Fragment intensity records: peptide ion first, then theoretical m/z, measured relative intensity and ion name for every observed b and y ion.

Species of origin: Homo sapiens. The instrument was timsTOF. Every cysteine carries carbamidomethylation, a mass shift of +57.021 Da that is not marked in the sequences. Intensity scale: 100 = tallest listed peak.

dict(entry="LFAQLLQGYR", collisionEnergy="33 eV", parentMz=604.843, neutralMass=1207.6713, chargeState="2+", mz=np.array([948.526, 877.489, 749.430, 636.346, 573.340, 523.262, 460.255, 395.204, 338.182, 332.197, 261.160]), I=np.array([37, 27, 31, 100, 47, 28, 34, 82, 29, 24, 77]), label=["y8", "y7", "y6", "y5", "b5", "y4", "b4", "y3", "y2", "b3", "b2"])

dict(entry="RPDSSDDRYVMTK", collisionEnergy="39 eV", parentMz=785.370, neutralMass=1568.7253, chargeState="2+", mz=np.array([1413.631, 1201.552, 1114.520, 912.461, 797.434, 773.306, 658.279, 641.333, 478.269, 369.188]), I=np.array([9, 38, 35, 100, 63, 66, 67, 39, 72, 51]), label=["y12", "y10", "y9", "y7", "y6", "b7", "b6", "y5", "y4", "b3"])

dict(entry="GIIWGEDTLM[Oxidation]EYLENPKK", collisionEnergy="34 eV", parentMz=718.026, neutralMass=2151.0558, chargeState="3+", mz=np.array([1167.571, 1020.536, 991.482, 934.940, 891.493, 841.901, 813.390, 748.869, 728.430, 656.340, 615.346, 584.289, 527.298, 486.303, 470.276, 372.261, 284.197, 275.208]), I=np.array([38, 54, 75, 90, 46, 75, 64, 53, 70, 26, 37, 52, 82, 71, 41, 100, 72, 57]), label=["y9", "y8", "y16++", "y15++", "y7", "y14++", "y13++", "y12++", "y6", "b6", "y5", "y9++", "b5", "y4", "b4", "y3", "b3", "y2"])

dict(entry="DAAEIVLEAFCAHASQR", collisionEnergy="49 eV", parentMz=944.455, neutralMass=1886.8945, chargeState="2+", mz=np.array([1501.758, 1388.674, 1290.604, 1289.606, 1176.521, 1047.479, 976.442, 912.467, 841.430, 829.373, 712.388, 599.304, 598.306, 500.235, 461.247, 387.151, 303.178]), I=np.array([50, 9, 40, 29, 7, 7, 69, 9, 7, 44, 17, 100, 44, 98, 94, 63, 55]), label=["y13", "y12", "b12", "y11", "y10", "y9", "y8", "b9", "b8", "y7", "b7", "b6", "y5", "b5", "y4", "b4", "y2"])

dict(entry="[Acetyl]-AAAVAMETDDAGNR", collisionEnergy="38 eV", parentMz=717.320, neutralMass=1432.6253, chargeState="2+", mz=np.array([1178.511, 1079.442, 1008.405, 877.365, 748.322, 647.274, 557.275, 532.247, 426.235, 417.220, 355.198, 346.183, 256.129, 185.092]), I=np.array([25, 41, 68, 39, 100, 27, 30, 91, 73, 27, 59, 34, 41, 73]), label=["y11", "y10", "y9", "y8", "y7", "y6", "b6", "y5", "b5", "y4", "b4", "y3", "b3", "b2"])

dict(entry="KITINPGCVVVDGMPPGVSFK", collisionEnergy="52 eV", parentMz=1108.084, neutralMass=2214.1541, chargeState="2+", mz=np.array([1645.808, 1082.603, 1034.498, 919.471, 884.466, 731.409, 667.414, 634.356, 480.282]), I=np.array([48, 10, 24, 100, 88, 50, 43, 50, 87]), label=["y16", "b10", "y10", "y9", "b8", "y7", "b6", "y6", "y4"])

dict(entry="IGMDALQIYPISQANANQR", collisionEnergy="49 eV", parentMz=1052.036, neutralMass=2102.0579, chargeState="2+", mz=np.array([1374.712, 1098.565, 1001.512, 842.444, 801.396, 729.360, 602.300, 601.301, 488.217]), I=np.array([8, 100, 35, 28, 43, 70, 79, 98, 46]), label=["y12", "y10", "y9", "b8", "y7", "b7", "y5", "b6", "b5"])

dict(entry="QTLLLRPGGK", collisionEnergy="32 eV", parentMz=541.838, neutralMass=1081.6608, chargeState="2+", mz=np.array([954.609, 853.562, 740.478, 725.467, 627.394, 569.366, 514.310, 358.208]), I=np.array([16, 53, 56, 34, 100, 20, 56, 31]), label=["y9", "y8", "y7", "b6", "y6", "b5", "y5", "y4"])

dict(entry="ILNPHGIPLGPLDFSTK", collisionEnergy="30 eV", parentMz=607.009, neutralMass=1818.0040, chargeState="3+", mz=np.array([1187.667, 1074.583, 1012.594, 977.530, 955.572, 864.446, 853.467, 842.488, 807.425, 796.925, 786.433, 745.436, 739.904, 710.372, 691.377, 632.352, 597.288, 594.337, 537.795, 506.801, 482.261, 478.290, 432.727, 421.748, 404.216, 373.221, 341.218, 335.193]), I=np.array([12, 23, 45, 38, 31, 51, 100, 46, 97, 73, 50, 56, 57, 29, 63, 7, 34, 51, 42, 49, 100, 15, 45, 46, 61, 42, 35, 24]), label=["y11", "y10", "b10", "y9", "b9", "y8", "y16++", "b8", "y7", "y15++", "b15++", "b7", "y14++", "y6", "y13++", "b6", "y5", "y11++", "y10++", "b10++", "y4", "b9++", "y8++", "b8++", "y7++", "b7++", "b3", "y3"])